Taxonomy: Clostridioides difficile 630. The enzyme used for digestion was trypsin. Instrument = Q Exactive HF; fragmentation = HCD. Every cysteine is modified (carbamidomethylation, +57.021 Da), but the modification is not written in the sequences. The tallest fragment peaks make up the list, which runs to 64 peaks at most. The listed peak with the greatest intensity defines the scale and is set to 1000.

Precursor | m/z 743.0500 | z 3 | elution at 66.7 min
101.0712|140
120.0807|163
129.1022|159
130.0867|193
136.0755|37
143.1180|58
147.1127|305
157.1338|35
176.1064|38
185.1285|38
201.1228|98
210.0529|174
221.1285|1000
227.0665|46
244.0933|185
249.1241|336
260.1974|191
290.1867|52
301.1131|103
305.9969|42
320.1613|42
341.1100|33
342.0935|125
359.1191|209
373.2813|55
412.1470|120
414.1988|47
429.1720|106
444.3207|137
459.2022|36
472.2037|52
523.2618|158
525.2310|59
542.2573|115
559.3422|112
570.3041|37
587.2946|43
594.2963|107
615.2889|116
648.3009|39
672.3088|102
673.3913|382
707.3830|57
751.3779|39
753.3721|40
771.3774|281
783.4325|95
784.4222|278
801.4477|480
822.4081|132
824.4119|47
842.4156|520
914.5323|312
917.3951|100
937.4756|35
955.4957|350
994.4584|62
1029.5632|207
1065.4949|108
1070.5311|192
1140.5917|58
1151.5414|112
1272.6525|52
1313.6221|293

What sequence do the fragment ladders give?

Taking the precursor at m/z 743.0500 with its charge of 3+, we get a neutral mass of 2226.128 Da.

The y series goes from the C-terminus, and its starting value is water plus a proton (19.018):
y1 147.1127: +128.0949 = K
y2 260.1974: +113.0847 = L/I
y3 373.2813: +113.0839 = L/I
y4 444.3207: +71.0394 = A
y5 559.3422: +115.0215 = D
y6 673.3913: +114.0491 = N
y7 801.4477: +128.0564 = Q
y8 914.5323: +113.0846 = L/I
y9 1029.5632: +115.0309 = D
y11 1272.6525: +243.0893 = a gap that could be D + Q, or E + N, or G + W
Gap from the last y ion to MH+: 954.48 = residues not identified by this step

Beginning at a proton (1.007), read the b ions from the N-terminus:
b2 249.1241: +248.1168 = a gap that could be F + T
b3 320.1613: +71.0372 = A
b? 615.2889: +295.1276 = residues not identified by this step
b? 672.3088: +57.0199 = G
b? 771.3774: +99.0686 = V
b? 842.4156: +71.0382 = A
b? 955.4957: +113.0801 = L/I
b? 1070.5311: +115.0354 = D
b? 1313.6221: +243.0910 = a gap that could be D + Q, or E + N, or G + W

Given the precursor mass, the b ion at 1070.5311 and the y ion at 1029.5632 break bonds that are 128.05 apart: Q

These singly charged ions give only part of the sequence: (248.1168 Da)A(295.1276 Da)GVALDQDLQNDALLK. Leu and Ile weigh the same, so both are written L.

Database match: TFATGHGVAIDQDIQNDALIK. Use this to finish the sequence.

- TF: calculated 248.116, observed 248.1168
- TGH: calculated 295.128, observed 295.1276
Calculated mass 2226.128 Da; observed 2226.128 Da.

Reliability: firm
Annotation: 221.1285 [a2] | 842.4156 [b9] | 801.4477 [y7] | 673.3913 [y6] | 955.4957 [b10] | 249.1241 [b2] | 914.5323 [y8] | 147.1127 [y1] | 1313.6221 [b13] | 771.3774 [b8] | 784.4222 [y7-17] | 359.1191 [DQD internal] | 1029.5632 [y9] | 130.0867 [y1-17] | 1070.5311 [b11] | 260.1974 [y2] | 244.0933 [DQ internal] | 120.0807 [imm(F)] | 129.1022 [y1-18] | 101.0712 [imm(Q)] | 444.3207 [y4] | 615.2889 [b6] | 559.3422 [y5] | 429.1720 [QNDA internal] | 301.1131 [NDA internal] | 672.3088 [b7] | 783.4325 [y7-18] | 1140.5917 [y10-17] | 373.2813 [y3] | 1272.6525 [y11] | 472.2037 [IDQD internal] | 414.1988 [NDAL internal] | 824.4119 [b9-18] | 587.2946 [a6] | 320.1613 [b3] | 753.3721 [b8-18] | 648.3009 [b13-18^2+] | 185.1285 [AI internal] | 570.3041 [y10-18^2+] | 937.4756 [b10-18] | 157.1338 [AI-28 internal]